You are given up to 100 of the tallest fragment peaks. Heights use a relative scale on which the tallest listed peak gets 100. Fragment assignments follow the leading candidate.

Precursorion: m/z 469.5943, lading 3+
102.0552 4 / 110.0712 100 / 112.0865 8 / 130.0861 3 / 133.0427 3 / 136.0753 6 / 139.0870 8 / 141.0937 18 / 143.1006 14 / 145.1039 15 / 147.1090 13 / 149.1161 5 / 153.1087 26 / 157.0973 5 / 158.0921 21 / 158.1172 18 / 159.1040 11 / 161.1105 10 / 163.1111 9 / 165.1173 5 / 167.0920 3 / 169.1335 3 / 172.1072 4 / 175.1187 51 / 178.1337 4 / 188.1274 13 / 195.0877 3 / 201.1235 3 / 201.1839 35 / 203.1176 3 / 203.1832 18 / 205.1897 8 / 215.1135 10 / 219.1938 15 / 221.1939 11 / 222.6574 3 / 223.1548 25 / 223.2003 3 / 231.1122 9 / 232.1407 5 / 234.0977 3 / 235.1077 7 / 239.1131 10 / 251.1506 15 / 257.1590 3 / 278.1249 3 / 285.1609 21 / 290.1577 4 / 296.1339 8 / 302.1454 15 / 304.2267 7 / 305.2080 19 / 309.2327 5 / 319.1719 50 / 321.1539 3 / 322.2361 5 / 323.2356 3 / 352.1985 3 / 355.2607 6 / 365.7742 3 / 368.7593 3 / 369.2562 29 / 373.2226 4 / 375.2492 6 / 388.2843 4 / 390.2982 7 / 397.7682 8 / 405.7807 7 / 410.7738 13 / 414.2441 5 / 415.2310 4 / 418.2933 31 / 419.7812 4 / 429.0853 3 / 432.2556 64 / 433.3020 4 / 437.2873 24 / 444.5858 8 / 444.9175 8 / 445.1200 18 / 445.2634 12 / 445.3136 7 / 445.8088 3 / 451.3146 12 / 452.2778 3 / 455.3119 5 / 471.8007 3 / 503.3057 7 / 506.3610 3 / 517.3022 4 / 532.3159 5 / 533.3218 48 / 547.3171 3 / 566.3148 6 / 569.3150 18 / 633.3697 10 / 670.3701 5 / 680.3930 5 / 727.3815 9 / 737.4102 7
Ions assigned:
175.1187: y1+ +R
232.1407: y2+ +G
319.1719: y3+ +S
432.2556: y4+ +I
569.3150: y5+ +H
285.1609: y5++
670.3701: y6+ +T
727.3815: y7+ +G
418.2933: b1+ +(itraq8)-I
533.3218: b2+ +D
680.3930: b3+ +F
737.4102: b4+ +G
158.0921: y1-NH3+
215.1135: y2-NH3+
302.1454: y3-NH3+
414.2441: y4-H2O+
415.2310: y4-NH3+
390.2982: a1+
201.1235: internal IS
223.1548: internal HI-CO
239.1131: internal TH
251.1506: internal HI
278.1249: internal GTH-H2O
296.1339: internal GTH
352.1985: internal THI
110.0712: imm(H)
112.0865: imm(R-NH3)
305.2080: whole tag
Plausible peptides:
  (itraq8)-IDFGTHISGR [0.99]
PTMs: an iTRAQ 8-plex tag on the N-terminus; Calculated mass: 1405.7621 Da; Backbone bonds with an ion: 9 of 9; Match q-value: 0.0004; Order taken from the database: none

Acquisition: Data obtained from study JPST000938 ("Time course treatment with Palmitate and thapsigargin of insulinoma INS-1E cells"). Source organism: Rattus rattus. Sample conditions: material: INS-1E insulinoma cells; strain: INS-1E. Cleaved with trypsin. Fragmentation was carried out by HCD, with LTQ Orbitrap Velos as the instrument.